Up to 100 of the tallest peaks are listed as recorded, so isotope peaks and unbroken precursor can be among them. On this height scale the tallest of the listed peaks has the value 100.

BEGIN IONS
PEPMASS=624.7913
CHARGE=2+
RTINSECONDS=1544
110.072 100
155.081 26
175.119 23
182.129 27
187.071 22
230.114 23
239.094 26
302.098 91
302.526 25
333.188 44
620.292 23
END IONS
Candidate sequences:
#1 ADDVEVTADGTR - 90%
Error: +4.1 ppm
Explained intensity: 42%
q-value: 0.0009
Neutral mass: 1247.568 Da
Residues the ladder does not order: A1-D2, V4-D9, G10-T11
Assignments: 302.098 is b3 | 333.188 is y3 | 175.119 is y1 | 187.071 is b2

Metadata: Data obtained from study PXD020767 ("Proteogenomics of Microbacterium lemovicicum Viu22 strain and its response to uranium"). Species sampled: Microbacterium sp. LEw-1055. Sample conditions: strain: Viu22. The proteins were cleaved with trypsin. The instrument in this experiment was Q Exactive HF.